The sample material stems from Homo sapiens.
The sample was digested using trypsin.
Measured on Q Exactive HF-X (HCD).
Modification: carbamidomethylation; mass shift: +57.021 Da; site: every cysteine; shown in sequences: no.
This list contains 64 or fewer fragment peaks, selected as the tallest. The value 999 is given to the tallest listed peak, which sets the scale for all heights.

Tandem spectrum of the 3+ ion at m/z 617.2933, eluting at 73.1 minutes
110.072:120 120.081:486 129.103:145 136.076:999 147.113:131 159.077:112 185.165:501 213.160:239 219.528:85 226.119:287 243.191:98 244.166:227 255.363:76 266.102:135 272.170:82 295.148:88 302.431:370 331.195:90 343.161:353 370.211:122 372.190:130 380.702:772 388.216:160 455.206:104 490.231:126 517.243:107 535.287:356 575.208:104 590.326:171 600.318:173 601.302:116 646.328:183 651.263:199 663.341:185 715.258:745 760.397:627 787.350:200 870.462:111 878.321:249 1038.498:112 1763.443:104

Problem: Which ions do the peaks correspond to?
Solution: y1+ at 147.113, y2+ at 244.166, y3+ at 331.195, y4+ at 388.216, y5+ at 535.287, y6+ at 663.341, y7+ at 760.397, y7++ at 380.702, y9+ at 1038.498, b2+ at 213.160, y1-H2O+ at 129.103, y4-H2O+ at 370.211, y6-NH3+ at 646.328, y7-NH3++ at 372.190, a2+ at 185.165, int PQ at 226.119, int PQFGS at 517.243, int PPM(+15.99)EED at 715.258, imm F at 120.081, imm Y at 136.076

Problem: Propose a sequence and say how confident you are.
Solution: LVPPM(+15.99)EEDYPQFGSPK (prob. 99%)

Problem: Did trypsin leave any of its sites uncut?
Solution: There are none.

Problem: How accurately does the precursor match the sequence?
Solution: The calculated m/z is 617.2941, so the error is -1.3 ppm.

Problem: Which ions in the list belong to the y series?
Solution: y1, y2, y3, y4, y5, y6, y7 and y9.

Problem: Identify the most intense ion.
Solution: The ion imm Y accounts for m/z 136.076: the immonium ion of tyrosine.